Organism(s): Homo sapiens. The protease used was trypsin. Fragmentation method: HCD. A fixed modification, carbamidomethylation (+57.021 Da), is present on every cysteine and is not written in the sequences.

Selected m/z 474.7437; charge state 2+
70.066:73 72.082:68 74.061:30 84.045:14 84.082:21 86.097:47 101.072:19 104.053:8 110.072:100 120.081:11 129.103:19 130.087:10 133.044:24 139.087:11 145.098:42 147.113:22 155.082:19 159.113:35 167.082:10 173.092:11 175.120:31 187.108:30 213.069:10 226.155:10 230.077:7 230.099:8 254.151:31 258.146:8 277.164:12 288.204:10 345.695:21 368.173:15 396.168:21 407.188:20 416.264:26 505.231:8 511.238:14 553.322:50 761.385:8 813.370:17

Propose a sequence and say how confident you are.
(-17.03)-QFHHQLR 0.99

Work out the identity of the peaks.
175.12 y1 | 288.20 y2 | 416.26 y3 | 553.32 y4 | 277.16 y4^2 | 345.70 y5^2 | 396.17 b3 | 84.05 a1 | 368.17 a3 | 86.10 imm L/I | 101.07 imm Q | 110.07 imm H | 120.08 imm F

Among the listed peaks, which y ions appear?
y1, y2, y3, y4 and y5.

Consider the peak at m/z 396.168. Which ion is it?
Peak at m/z 396.168, assigned b3: the first 3 residues (QFH), charge 1+.

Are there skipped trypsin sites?
It has none.

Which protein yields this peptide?
Eukaryotic translation initiation factor 3 subunit C-like protein (EIF3CL, B5ME19), residues 714 to 720; the same sequence is also encoded elsewhere (other genes: 1).